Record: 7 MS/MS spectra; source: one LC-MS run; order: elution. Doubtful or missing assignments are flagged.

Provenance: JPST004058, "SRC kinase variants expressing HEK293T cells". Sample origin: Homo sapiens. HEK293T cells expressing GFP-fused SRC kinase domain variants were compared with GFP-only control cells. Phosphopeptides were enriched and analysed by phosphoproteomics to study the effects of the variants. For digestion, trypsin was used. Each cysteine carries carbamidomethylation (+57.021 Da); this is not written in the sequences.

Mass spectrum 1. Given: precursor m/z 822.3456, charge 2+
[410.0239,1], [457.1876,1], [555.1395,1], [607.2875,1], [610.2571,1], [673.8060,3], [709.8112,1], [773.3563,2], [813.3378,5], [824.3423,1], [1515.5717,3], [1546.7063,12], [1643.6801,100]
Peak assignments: 607.2875 -> y5, 773.3563 -> p-H3PO4²⁺, 813.3378 -> p-H2O²⁺, 1515.5717 -> y13, 1643.6801 -> p
Assignment: KPENS[Phospho]AESNTEETK
How sure: 0.30
Next best: KPENSAES[Phospho]NTEETK (confidence 0.25)
Positional isomers that this scan does not fully resolve.
Observed mass: 1642.677 Da

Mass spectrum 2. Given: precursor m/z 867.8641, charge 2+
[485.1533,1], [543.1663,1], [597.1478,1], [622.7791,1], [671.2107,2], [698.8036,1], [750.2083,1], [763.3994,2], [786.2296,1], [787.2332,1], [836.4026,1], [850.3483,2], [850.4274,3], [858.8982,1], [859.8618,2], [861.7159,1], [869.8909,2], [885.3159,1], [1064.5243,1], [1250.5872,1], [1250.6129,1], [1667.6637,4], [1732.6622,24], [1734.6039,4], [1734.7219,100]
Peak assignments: 671.2107 -> b6, 763.3994 -> y7, 786.2296 -> b7, 850.4274 -> y8, 885.3159 -> b8, 1064.5243 -> y10, 1250.5872 -> y12, 1734.7219 -> p
Assignment: GPSY[Phospho]GEDVSNTTTAQK
How sure: 0.85
Next best: none
Error: -0.5 ppm
Protein: Protein PML (PML, P29590)
Observed mass: 1733.714 Da

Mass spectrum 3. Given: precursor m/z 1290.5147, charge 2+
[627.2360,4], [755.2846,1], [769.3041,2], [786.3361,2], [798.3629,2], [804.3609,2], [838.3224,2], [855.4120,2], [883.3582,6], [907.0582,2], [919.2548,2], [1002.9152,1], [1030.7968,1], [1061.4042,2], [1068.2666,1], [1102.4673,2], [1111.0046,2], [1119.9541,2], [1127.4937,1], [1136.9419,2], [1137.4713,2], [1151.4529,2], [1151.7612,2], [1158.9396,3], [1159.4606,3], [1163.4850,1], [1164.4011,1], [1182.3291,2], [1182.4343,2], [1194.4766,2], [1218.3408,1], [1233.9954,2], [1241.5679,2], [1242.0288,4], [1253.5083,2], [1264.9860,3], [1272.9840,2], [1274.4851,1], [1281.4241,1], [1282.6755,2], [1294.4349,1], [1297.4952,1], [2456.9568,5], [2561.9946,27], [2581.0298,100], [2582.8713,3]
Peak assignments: 627.2360 -> y6, 755.2846 -> y7, 769.3041 -> b7-NH3, 786.3361 -> b7, 883.3582 -> y8, 1158.9396 -> b20²⁺, 1164.4011 -> b10-NH3, 1194.4766 -> b21²⁺, 2456.9568 -> b22-H2O
Assignment: QGADREES[Phospho]PMTGVCVQQS[Phospho]PVASS
How sure: 0.80
Next best: QGADREES[Phospho]PMTGVCVQQSPVASS[Phospho] (confidence 0.05)
Positional isomers that this scan does not fully resolve.
Protein: Dual specificity tyrosine-phosphorylation-regulated kinase 1A (DYRK1A, Q13627)
Observed mass: 2579.015 Da

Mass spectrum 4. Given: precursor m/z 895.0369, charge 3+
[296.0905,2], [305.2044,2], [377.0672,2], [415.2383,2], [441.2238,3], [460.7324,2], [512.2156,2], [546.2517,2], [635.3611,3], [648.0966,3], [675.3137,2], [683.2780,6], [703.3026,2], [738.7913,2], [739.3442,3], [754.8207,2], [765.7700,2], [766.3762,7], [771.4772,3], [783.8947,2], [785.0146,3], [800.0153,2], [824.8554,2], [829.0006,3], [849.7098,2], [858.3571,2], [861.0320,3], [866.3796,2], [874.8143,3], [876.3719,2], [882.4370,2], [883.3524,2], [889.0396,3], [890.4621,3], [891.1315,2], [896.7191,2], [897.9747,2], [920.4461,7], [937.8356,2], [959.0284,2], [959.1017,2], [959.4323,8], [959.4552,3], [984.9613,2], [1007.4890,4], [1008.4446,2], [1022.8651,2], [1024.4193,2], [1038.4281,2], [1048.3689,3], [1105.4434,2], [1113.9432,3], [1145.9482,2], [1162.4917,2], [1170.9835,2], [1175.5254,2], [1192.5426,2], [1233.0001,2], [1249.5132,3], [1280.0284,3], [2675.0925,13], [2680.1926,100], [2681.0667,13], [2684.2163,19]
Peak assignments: 415.2383 -> y4-H2O, 460.7324 -> y9²⁺, 546.2517 -> b6, 766.3762 -> y7, 858.3571 -> b9-H2O, 876.3719 -> b9, 889.0396 -> p-H2O³⁺, 920.4461 -> y9, 1007.4890 -> y10, 1162.4917 -> y20²⁺, 1249.5132 -> y22²⁺
Assignment: NASSVSQDSWEQNY[Phospho]SPGEGFQSAK
How sure: 0.80
Next best: NASSVSQDSWEQNYS[Phospho]PGEGFQSAK (confidence 0.10)
Positional isomers that this scan does not fully resolve.
Protein: Partitioning defective 3 homolog (PARD3, Q8TEW0)
Observed mass: 2682.089 Da

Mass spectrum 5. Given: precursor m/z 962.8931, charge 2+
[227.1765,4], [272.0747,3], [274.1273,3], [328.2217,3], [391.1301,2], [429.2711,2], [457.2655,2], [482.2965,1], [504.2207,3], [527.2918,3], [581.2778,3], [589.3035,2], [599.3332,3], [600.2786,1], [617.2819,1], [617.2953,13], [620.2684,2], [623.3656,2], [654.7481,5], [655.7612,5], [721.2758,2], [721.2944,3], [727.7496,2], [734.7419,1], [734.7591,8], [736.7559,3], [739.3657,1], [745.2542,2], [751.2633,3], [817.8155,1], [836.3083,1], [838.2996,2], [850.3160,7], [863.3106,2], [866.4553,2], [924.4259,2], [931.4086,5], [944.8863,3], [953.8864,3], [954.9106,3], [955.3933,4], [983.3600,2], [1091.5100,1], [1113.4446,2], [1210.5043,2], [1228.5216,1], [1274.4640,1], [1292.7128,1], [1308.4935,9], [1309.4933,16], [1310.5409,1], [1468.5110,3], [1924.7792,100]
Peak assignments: 227.1765 -> b2, 328.2217 -> b3, 391.1301 -> internal TEC, 429.2711 -> a4, 457.2655 -> b4, 589.3035 -> a5, 617.2953 -> b5, 654.7481 -> y10²⁺, 721.2758 -> y5, 734.7591 -> y11²⁺, 836.3083 -> y6, 924.4259 -> b8-H2O, 953.8864 -> p-H2O²⁺, 983.3600 -> y7, 1113.4446 -> y9-H3PO4, 1210.5043 -> y10-H3PO4, 1308.4935 -> y10, 1468.5110 -> y11, 1924.7792 -> p
Assignment: LLTECPPMM[Oxidation]DTEYT[Phospho]K
How sure: 0.45
Next best: LLTECPPMM[Oxidation]DTEY[Phospho]TK (confidence 0.30); LLTECPPMM[Oxidation]DT[Phospho]EYTK (confidence 0.15); LLTECPPM[Oxidation]MDT[Phospho]EYTK (confidence 0.10)
Positional isomers that this scan does not fully resolve.
Protein: Exportin-2 (CSE1L, P55060)
Observed mass: 1923.772 Da

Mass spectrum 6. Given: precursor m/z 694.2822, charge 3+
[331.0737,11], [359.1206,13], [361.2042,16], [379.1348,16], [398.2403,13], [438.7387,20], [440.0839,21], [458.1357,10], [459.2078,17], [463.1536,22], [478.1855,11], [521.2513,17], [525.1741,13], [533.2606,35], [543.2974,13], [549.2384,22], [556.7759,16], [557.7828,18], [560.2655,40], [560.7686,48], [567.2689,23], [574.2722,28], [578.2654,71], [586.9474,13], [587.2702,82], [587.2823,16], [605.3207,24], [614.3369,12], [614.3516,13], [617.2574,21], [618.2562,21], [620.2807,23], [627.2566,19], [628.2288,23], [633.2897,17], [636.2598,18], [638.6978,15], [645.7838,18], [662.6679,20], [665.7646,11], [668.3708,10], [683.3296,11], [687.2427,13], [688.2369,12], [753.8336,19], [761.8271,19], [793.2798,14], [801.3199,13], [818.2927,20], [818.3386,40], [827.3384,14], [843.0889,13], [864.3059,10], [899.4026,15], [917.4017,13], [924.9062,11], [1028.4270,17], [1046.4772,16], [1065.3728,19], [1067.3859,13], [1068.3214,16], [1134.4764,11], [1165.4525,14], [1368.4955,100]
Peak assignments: 463.1536 -> b4, 549.2384 -> y4, 620.2807 -> y5, 687.2427 -> b6-H2O, 688.2369 -> b6-NH3, 801.3199 -> b7-NH3, 818.3386 -> b7, 899.4026 -> b8-H2O, 917.4017 -> b8, 1065.3728 -> y8
Assignment: TDMDNQIVVSDY[Phospho]AQMDR
How sure: 0.55
Next best: TDMDNQIVVS[Phospho]DYAQMDR (confidence 0.35)
Positional isomers that this scan does not fully resolve.
Protein: T-complex protein 1 subunit delta (CCT4, P50991)
Observed mass: 2079.825 Da

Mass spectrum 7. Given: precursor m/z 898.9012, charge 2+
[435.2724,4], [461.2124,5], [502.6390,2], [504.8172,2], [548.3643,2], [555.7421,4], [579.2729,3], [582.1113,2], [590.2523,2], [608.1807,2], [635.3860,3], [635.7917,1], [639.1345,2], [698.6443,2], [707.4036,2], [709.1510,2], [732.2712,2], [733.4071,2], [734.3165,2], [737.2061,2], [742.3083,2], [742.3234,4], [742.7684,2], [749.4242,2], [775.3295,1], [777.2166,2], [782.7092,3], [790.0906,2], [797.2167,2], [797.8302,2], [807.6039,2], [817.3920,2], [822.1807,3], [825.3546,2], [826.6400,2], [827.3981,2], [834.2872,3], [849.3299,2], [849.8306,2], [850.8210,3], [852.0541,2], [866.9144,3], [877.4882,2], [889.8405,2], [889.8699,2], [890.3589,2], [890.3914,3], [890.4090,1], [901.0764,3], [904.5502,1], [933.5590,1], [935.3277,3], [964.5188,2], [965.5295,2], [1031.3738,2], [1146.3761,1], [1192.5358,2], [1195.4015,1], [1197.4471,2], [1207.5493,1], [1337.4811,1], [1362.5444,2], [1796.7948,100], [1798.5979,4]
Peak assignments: 435.2724 -> y3, 461.2124 -> b4, 548.3643 -> y4, 590.2523 -> b5, 635.3860 -> y5, 742.3234 -> y12²⁺, 749.4242 -> y6, 797.8302 -> y13-H2O²⁺, 877.4882 -> y8, 890.3914 -> p-NH3²⁺, 964.5188 -> y9, 965.5295 -> y9 isotope, 1207.5493 -> y10, 1362.5444 -> b12, 1796.7948 -> p
Assignment: IAEM[Oxidation]EY[Phospho]SGANSIFLR
How sure: 0.90
Next best: none
Error: +1.5 ppm
Protein: Bystin (BYSL, Q13895)
Observed mass: 1795.788 Da